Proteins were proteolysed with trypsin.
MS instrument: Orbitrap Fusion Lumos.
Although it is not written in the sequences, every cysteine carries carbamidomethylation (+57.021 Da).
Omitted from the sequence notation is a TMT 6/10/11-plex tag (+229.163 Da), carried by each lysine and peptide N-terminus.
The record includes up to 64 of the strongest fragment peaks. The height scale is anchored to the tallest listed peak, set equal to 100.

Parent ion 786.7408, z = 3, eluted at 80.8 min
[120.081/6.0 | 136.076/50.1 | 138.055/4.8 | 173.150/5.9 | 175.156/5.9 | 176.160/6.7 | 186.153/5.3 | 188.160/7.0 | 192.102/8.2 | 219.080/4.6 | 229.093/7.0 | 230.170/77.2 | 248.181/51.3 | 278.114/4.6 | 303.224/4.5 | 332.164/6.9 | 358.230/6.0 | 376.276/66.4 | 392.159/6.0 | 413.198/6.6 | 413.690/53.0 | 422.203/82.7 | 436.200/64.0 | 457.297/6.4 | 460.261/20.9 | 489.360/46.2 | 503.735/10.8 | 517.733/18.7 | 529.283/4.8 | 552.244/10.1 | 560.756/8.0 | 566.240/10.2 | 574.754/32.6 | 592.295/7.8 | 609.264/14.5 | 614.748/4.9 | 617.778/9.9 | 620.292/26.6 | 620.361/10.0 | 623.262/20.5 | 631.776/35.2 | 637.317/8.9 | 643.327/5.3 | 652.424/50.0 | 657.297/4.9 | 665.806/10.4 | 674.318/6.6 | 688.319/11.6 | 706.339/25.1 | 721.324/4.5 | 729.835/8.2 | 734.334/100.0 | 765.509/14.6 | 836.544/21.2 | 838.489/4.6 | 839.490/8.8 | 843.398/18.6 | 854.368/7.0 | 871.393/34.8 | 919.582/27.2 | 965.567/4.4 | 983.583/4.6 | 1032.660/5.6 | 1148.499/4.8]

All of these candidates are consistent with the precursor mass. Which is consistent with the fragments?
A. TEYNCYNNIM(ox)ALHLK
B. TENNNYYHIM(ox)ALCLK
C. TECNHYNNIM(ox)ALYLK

Option C: TECNHYNNIM(ox)ALYLK. b and y ions matched: 3 for A, 3 for B and 16 for C.

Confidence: confident
Ions assigned:
y1 376.276
y2 489.360
y3 652.424
y4 765.509
y5 836.544
y6 983.583
b2 460.261
b3 620.292
b4 734.334
b5 871.393
b5²⁺ 436.200
b6²⁺ 517.733
b7 1148.499
b7²⁺ 574.754
b8²⁺ 631.776
b9²⁺ 688.319
y6-CH4SO 919.582
y7-CH4SO 1032.660
b5-NH3 854.368
b7-NH3²⁺ 566.240
b8-NH3²⁺ 623.262
a1 303.224
a3 592.295
a4 706.339
a5 843.398
int M(ox)A 219.080
int NN 229.093
int YN 278.114
int IM(ox)A 332.164
int YNN 392.159
imm Y 136.076
cleaved tag 230.170